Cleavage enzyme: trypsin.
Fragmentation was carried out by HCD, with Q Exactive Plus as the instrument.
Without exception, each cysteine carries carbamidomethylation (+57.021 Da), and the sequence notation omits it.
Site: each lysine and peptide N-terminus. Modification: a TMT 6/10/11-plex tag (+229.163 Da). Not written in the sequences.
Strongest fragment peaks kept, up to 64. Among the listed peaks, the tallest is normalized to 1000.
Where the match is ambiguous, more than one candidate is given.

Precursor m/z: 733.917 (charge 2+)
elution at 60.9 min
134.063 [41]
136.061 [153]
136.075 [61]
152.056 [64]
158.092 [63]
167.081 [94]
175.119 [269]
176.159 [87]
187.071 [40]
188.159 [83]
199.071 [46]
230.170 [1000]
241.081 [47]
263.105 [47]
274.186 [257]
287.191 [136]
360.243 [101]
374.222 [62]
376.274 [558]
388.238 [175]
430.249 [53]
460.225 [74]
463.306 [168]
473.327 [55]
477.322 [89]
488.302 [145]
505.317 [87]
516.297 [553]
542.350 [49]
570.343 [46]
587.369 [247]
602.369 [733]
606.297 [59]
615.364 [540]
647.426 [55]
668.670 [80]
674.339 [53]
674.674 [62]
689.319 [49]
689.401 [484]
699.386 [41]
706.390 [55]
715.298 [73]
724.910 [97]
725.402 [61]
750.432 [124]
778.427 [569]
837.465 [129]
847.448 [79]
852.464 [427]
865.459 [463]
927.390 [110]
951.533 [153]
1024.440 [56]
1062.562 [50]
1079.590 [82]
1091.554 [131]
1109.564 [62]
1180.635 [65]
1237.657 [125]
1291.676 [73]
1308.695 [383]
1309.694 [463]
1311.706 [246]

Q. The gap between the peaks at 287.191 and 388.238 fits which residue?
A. A difference of 101.047 is observed; it matches threonine (T), residue mass 101.048.

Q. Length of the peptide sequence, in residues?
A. 9 residues in total.

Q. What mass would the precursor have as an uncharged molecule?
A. Applying (m/z − 1.00728) × 2 yields 1465.819 Da.

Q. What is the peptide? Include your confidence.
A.
* GTQVYSPEK (near certain, 99%)

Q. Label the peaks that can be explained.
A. Y immonium 136.075, intact tag 230.170, b1 287.191, a2 360.243, y1 376.274, b2 388.238, a3 488.302, y2 505.317, b3 516.297, a4 587.369, y3 602.369, b4 615.364, y4 689.401, prec-H2O^2 724.910, prec-NH3^2 725.402, a5 750.432, b5 778.427, a6 837.465, b6-H2O 847.448, y5 852.464, b6 865.459, y6 951.533, y7-NH3 1062.562, y7 1079.590, b8 1091.554, y8 1180.635